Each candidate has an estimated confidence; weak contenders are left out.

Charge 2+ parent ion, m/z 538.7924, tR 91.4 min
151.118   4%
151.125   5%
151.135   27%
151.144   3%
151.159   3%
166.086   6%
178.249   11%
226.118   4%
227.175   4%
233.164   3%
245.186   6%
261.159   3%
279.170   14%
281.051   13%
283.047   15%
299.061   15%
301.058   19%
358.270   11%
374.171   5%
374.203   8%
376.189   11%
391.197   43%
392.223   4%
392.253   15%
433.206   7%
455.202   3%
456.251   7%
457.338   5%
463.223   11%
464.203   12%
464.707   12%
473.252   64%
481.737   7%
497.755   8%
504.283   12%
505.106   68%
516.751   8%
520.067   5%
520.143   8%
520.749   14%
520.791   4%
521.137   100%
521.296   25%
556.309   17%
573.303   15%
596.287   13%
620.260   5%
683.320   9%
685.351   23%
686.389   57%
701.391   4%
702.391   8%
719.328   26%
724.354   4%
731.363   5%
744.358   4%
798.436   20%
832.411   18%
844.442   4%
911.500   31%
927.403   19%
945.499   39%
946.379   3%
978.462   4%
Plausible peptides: {"FPSLQLPQF": "90%"}
Calculated monoisotopic mass: 1075.5702 Da; Precursor mass error: +0.0 ppm; Bond coverage: 3 of 8; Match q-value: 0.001; Species: Homo sapiens; Residues the ladder does not order: F1-Q5, P7-Q8
What each peak is: b6 = 686.389, y3 = 391.197, b8 = 911.500, b5 = 573.303, y4 = 504.283, y1 = 166.086, y3-NH3 = 374.171

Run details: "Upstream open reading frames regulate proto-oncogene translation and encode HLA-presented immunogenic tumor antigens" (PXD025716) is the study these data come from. The sample was taken from Homo sapiens. Sample details: material: CD34-enriched hematopoietic progenitor cells from mobilized blood; clinical group: benign (no hematological malignancy); extract: HLA class I peptides (W6/32 immunoaffinity); method: nano-LC-MS/MS, Orbitrap Fusion Lumos, CID, positive. The peptides were measured without protease digestion. Method used for fragmentation: CID.